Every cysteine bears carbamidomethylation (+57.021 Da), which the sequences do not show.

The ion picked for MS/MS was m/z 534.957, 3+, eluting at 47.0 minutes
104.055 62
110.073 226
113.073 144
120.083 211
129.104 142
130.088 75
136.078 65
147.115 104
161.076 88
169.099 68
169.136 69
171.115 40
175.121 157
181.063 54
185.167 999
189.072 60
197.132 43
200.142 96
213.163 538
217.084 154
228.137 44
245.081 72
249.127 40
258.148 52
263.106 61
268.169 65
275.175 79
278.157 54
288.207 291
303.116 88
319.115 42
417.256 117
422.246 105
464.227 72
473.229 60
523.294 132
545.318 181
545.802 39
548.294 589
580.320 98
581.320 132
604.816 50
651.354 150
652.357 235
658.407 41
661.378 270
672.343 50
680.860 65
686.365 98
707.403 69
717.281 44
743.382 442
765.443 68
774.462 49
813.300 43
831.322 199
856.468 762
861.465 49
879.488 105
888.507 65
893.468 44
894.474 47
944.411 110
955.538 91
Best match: EEHLEGIHLPAVMK
ID confidence: probable, 90%
Mods: none; Formula: C71H115N19O21S; Monoisotopic mass: 1601.8236 Da; Intensity explained: 12%; Neutral mass: 1601.849 Da; Residues whose order the peaks leave open: E1-H8, P10-V12
Fragment assignments:
104.055	immonium M
110.073	immonium H
129.104	y1-H2O+
130.088	y1-NH3+
147.115	y1+
278.157	y2+
464.227	b8-H2O++
473.229	b8++
545.318	y5+
604.816	b11-H2O++
658.407	y6+
Another precursor seems to contribute: DENDDKNIIMEIR (3+, m/z 535.60): y1+ 175.121, b2+ 245.081, y2+ 288.207, y4+ 548.294, y5+ 661.378, b6+ 717.281, y6+ 774.462, b7+ 831.322, y7+ 888.507, b8+ 944.411

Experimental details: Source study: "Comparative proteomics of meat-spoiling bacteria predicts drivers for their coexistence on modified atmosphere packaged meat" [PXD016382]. Conditions of this sample: material: bacterial cells; medium: meat simulation medium; time: exponential growth phase. enzyme=trypsin. The spectra come from Q Exactive HF-X, and fragmentation was by HCD.